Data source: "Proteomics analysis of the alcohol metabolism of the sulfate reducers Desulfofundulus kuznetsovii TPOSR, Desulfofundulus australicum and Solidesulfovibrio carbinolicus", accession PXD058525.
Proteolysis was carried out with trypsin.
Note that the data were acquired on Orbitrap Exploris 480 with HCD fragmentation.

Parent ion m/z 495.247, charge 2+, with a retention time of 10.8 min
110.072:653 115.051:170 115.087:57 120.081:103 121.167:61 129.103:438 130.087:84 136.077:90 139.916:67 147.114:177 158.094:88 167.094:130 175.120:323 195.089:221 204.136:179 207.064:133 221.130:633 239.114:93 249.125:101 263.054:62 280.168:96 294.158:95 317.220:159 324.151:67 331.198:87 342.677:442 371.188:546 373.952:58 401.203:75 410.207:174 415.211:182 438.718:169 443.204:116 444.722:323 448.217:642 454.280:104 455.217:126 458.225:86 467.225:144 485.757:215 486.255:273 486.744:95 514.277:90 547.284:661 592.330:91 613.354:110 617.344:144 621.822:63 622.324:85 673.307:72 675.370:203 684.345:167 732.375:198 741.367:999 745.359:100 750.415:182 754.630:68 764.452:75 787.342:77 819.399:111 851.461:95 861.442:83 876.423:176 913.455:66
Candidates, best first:
* TFGHVTGDR: confident, 99%
Modified residues: none
Chemical formula: C42H64N14O14
Calculated mass: 988.4726 Da
Intensity explained: 53%
Backbone bonds with an ion: 6 of 8
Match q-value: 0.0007
From protein: Diguanylate cyclase (C3Y92_14090, A0A4P6HQU7)
Measured neutral mass: 988.479 Da
Order not shown by the fragments: T6-D8
Matched peaks: {"y1": 175.12, "y4": 448.22, "y5": 547.28, "y6": 684.35, "y6++": 342.68, "y7": 741.37, "y7++": 371.19, "y8++": 444.72, "b2": 249.13, "b4": 443.20, "y1-NH3": 158.09, "a2": 221.13, "a4": 415.21, "internal GH-CO": 167.09, "internal GH": 195.09, "internal GHV": 294.16, "H immonium": 110.07, "F immonium": 120.08}
Probably mixed in: GGGSDYHLGK (2+, m/z 495.74): b2 115.05, y1 147.11, y2 204.14, y3 317.22, y4 454.28, y5 617.34, y6 732.38, b8 787.34, y7 819.40, y8 876.42